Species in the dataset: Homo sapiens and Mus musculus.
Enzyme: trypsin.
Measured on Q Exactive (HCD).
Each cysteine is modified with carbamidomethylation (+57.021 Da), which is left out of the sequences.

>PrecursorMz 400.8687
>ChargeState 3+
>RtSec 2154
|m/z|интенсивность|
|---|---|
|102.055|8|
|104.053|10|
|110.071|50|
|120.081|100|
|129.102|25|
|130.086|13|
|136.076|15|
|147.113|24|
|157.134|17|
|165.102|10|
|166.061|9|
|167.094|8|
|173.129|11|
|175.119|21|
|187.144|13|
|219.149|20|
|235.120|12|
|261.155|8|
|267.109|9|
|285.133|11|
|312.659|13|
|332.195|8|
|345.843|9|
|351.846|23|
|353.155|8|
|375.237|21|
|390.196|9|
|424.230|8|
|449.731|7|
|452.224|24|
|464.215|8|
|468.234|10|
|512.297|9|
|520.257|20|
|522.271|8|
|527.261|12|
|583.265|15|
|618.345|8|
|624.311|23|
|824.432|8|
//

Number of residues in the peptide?
It contains 9 residues.

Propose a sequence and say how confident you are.
FHEQFHSLR, confident

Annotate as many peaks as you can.
102.06 imm(E); 110.07 imm(H); 120.08 imm(F); 175.12 y(1)+; 285.13 b(2)+; 351.85 y(8)+++; 375.24 y(3)+; 449.73 y(7)-H2O++; 512.30 y(4)+; 527.26 y(8)++